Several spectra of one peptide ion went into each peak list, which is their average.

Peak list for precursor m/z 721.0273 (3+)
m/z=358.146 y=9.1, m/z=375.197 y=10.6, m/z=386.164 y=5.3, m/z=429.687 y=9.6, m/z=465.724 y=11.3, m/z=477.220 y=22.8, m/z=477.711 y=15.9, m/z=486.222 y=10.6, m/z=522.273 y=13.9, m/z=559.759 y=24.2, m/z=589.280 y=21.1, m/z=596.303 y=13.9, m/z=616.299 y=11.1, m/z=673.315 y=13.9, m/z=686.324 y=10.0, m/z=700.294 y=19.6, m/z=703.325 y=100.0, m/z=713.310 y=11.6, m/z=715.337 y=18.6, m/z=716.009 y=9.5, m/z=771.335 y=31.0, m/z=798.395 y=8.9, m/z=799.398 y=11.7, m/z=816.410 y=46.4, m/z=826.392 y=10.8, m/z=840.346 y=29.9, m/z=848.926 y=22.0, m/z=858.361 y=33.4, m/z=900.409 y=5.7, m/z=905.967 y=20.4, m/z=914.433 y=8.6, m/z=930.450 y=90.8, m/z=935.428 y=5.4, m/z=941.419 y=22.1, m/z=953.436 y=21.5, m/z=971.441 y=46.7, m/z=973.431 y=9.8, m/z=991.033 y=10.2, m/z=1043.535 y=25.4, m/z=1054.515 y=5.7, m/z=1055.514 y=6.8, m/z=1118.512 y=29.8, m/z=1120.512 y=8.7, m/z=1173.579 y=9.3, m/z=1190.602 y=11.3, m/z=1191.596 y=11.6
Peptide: GHYNDLASLFLNINDDAIR - 0.99
PTMs: none | Monoisotopic mass: 2160.0600 Da | Explained intensity: 79% | Stretches of unproven order: G1-Y3, N4-L6, D15-R19
Annotated peaks:
y5: 589.280
y6: 703.325
y7: 816.410
y8: 930.450
y8²⁺: 465.724
y9: 1043.535
y9²⁺: 522.273
y10: 1190.602
b3: 358.146
b6: 700.294
b7: 771.335
b7²⁺: 386.164
b8: 858.361
b8²⁺: 429.687
b9: 971.441
b9²⁺: 486.222
b10: 1118.512
b10²⁺: 559.759
b11²⁺: 616.299
b12²⁺: 673.315
y7-H2O: 798.395
y10-NH3: 1173.579
b8-H2O: 840.346
b9-H2O: 953.436
b9-H2O²⁺: 477.220
b9-NH3²⁺: 477.711
precursor-NH3³⁺: 715.337
int FLN: 375.197
y10 13C: 1191.596

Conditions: In terms of species, the sample is from Zea mays. The spectra were recorded with CID fragmentation.